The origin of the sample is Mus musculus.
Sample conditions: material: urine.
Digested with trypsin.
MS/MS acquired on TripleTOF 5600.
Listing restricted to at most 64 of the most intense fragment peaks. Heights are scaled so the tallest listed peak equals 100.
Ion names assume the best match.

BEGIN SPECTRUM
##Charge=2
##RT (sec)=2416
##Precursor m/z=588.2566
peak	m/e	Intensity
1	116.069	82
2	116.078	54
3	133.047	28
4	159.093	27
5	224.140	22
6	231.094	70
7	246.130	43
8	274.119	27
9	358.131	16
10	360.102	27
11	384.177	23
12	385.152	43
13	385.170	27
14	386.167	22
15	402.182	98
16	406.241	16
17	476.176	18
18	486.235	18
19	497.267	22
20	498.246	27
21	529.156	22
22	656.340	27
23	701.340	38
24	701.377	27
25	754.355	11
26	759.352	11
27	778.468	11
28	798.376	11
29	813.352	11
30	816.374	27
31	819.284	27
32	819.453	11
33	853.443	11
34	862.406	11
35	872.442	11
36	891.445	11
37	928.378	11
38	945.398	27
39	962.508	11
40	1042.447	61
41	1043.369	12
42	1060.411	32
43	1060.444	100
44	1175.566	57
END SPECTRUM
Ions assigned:
1060.444: b(8)
402.182: b(3)
116.069: y(1)
231.094: y(2)
1042.447: b(8)-H2O
385.152: b(3)-NH3
701.340: b(5)
159.093: Imm-W
274.119: LC[Carbamidomethyl] internal
360.102: DED internal
498.246: b(4)-NH3
816.374: b(6)
945.398: b(7)
384.177: b(3)-H2O
224.140: b(2)-H2O
798.376: b(6)-H2O
928.378: b(7)-NH3
Leading candidate: QLC[Carbamidomethyl]LWDEDP
Match confidence: 0.98
Monoisotopic mass: 1174.4965 Da
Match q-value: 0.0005
Protein match: Out at first protein homolog (Oaf, Q8QZR4)
Precursor neutral mass: 1174.499 Da
Order not fixed by the main ion series: Q1-C3, L4-W5